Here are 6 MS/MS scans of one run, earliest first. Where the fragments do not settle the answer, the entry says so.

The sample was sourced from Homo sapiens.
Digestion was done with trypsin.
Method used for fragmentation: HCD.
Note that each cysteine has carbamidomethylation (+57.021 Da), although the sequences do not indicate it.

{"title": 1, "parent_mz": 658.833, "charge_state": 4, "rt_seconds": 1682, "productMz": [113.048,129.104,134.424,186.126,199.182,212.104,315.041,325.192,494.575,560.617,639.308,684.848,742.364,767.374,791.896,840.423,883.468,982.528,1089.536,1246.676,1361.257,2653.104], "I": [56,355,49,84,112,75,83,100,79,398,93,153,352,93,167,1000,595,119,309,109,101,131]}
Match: GKPN[Deamidated]IGQEQPVDDAAEVPQREPEK (prob. 40%); alternatively GKPNIGQ[Deamidated]EQPVDDAAEVPQREPEK (prob. 25%); alternatively GKPNIGQEQ[Deamidated]PVDDAAEVPQREPEK (prob. 20%); alternatively GKPNIGQEQPVDDAAEVPQREPEK via the M+1 peak (prob. 5%)
Peak annotations (top candidate): 883.468 [y7+] | 982.528 [y8+] | 684.848 [y12++] | 742.364 [y13++] | 791.896 [y14++] | 840.423 [y15++] | 560.617 [y15+++] | 186.126 [b2+] | 129.104 [y1-H2O+] | 325.192 [int. QPV]

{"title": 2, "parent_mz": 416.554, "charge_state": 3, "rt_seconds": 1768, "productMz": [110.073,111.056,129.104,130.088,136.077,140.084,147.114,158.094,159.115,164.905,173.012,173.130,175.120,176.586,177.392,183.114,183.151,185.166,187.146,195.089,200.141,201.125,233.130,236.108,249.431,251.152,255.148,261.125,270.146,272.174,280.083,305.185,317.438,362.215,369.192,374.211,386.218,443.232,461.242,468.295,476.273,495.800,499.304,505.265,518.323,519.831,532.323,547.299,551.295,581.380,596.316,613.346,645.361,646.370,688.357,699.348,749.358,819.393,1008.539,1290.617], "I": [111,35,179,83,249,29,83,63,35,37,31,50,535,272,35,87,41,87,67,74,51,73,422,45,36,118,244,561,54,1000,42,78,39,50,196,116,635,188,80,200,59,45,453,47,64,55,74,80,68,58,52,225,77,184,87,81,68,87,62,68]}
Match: PYISSSNLNPR (prob. 99%)
Peak annotations: 175.120 [y1+] | 272.174 [y2+] | 386.218 [y3+] | 499.304 [y4+] | 613.346 [y5+] | 261.125 [b2+] | 374.211 [b3+] | 461.242 [b4+] | 749.358 [b7+] | 158.094 [y1-NH3+] | 255.148 [y2-NH3+] | 369.192 [y3-NH3+] | 596.316 [y5-NH3+] | 443.232 [b4-H2O+] | 233.130 [a2+] | 173.130 [int. IS-CO] | 183.114 [int. IS-H2O] | 201.125 [int. IS] | 136.077 [imm Y]

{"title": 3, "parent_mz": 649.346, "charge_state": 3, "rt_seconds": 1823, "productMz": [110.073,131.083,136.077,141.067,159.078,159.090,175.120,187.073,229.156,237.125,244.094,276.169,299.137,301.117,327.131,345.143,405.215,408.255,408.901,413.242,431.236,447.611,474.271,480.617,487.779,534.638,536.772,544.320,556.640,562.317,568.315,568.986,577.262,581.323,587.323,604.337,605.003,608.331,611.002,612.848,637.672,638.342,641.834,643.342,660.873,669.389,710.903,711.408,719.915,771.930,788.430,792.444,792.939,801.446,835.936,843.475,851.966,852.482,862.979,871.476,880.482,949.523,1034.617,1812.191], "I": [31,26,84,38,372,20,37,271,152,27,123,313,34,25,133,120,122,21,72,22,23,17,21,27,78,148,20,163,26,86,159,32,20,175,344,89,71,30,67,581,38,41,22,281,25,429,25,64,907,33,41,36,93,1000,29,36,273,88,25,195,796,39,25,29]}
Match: DAGTYTLHIIKRGDETR (prob. 99%)
Peak annotations: 175.120 [y1+] | 276.169 [y2+] | 405.215 [y3+] | 577.262 [y5+] | 431.236 [y7++] | 487.779 [y8++] | 544.320 [y9++] | 612.848 [y10++] | 669.389 [y11++] | 719.915 [y12++] | 801.446 [y13++] | 851.966 [y14++] | 568.315 [y14+++] | 880.482 [y15++] | 587.323 [y15+++] | 611.002 [y16+++] | 187.073 [b2+] | 244.094 [b3+] | 345.143 [b4+] | 835.936 [b15++] | 604.337 [y10-NH3++] | 660.873 [y11-NH3++] | 710.903 [y12-H2O++] | 711.408 [y12-NH3++] | 792.444 [y13-H2O++] | 792.939 [y13-NH3++] | 871.476 [y15-H2O++] | 327.131 [b4-H2O+] | 159.078 [a2+] | 643.342 [precursor-H2O+++] | 110.073 [imm H] | 136.077 [imm Y]

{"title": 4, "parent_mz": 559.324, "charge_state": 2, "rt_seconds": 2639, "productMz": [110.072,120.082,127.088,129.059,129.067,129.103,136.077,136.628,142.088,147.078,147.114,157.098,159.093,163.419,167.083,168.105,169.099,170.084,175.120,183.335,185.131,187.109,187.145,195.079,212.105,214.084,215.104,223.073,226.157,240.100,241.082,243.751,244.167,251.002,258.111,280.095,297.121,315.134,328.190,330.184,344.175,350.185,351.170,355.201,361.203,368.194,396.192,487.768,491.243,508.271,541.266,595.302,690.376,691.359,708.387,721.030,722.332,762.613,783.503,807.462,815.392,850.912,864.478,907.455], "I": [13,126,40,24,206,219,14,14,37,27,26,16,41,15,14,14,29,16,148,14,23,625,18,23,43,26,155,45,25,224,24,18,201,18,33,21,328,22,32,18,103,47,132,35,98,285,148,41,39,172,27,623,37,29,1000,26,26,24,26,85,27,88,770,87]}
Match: [Acetyl]-PNRLSFITK (prob. 40%); alternatively something unlisted (prob. 60%)
Peak annotations: 147.114 [y1+] | 129.103 [y1-H2O+] | 120.082 [imm F]

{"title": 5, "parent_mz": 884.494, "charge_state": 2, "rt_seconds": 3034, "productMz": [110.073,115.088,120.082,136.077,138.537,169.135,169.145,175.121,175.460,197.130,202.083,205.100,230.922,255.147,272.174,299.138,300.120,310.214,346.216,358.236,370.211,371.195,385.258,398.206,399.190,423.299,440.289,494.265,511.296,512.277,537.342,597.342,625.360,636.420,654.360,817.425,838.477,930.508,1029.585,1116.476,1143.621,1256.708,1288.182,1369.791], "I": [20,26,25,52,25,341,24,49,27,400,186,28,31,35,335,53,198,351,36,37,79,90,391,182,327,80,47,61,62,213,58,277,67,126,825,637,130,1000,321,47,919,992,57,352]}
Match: SN[Deamidated]PVILNVLYGPDLPR (prob. 99%)
Peak annotations: 175.121 [y1+] | 272.174 [y2+] | 385.258 [y3+] | 597.342 [y5+] | 654.360 [y6+] | 817.425 [y7+] | 930.508 [y8+] | 1029.585 [y9+] | 1143.621 [y10+] | 1256.708 [y11+] | 1369.791 [y12+] | 300.120 [b3+] | 399.190 [b4+] | 512.277 [b5+] | 625.360 [b6+] | 838.477 [b8+] | 255.147 [y2-NH3+] | 494.265 [b5-H2O+] | 371.195 [a4+] | 169.135 [int. PV-CO] | 197.130 [int. PV] | 310.214 [int. PVI] | 423.299 [int. PVIL] | 440.289 [int. VILN] | 537.342 [int. PVILN] | 136.077 [imm Y]

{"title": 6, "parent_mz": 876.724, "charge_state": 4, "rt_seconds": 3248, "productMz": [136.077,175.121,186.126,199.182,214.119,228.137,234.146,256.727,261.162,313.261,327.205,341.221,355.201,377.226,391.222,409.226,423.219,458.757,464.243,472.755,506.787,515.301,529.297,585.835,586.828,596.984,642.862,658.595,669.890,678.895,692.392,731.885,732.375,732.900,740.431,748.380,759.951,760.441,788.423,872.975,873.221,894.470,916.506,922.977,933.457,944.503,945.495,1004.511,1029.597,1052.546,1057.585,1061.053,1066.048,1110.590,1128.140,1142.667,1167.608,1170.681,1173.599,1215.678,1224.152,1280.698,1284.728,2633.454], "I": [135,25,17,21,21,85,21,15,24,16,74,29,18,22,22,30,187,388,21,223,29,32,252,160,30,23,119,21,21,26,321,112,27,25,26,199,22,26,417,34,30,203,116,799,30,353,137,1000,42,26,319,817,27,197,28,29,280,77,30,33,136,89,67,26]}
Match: YGGLRSNPVILNVLYGPDLPRIYPSFTYYR (prob. 90%)
Peak annotations: 175.121 [y1+] | 933.457 [y7+] | 731.885 [y11++] | 788.423 [y12++] | 894.470 [y14++] | 922.977 [y15++] | 1004.511 [y16++] | 1061.053 [y17++] | 1110.590 [y18++] | 1167.608 [y19++] | 1224.152 [y20++] | 1280.698 [y21++] | 748.380 [b7+] | 423.219 [b8++] | 944.503 [b9+] | 472.755 [b9++] | 1057.585 [b10+] | 529.297 [b10++] | 1170.681 [b11+] | 585.835 [b11++] | 1284.728 [b12+] | 642.862 [b12++] | 692.392 [b13++] | 1052.546 [y17-NH3++] | 464.243 [b9-NH3++] | 740.431 [b14-NH3++] | 916.506 [a9+] | 1029.597 [a10+] | 186.126 [int. NV-CO] | 214.119 [int. NV] | 228.137 [int. LN] | 327.205 [int. LNV] | 341.221 [int. ILN] | 136.077 [imm Y]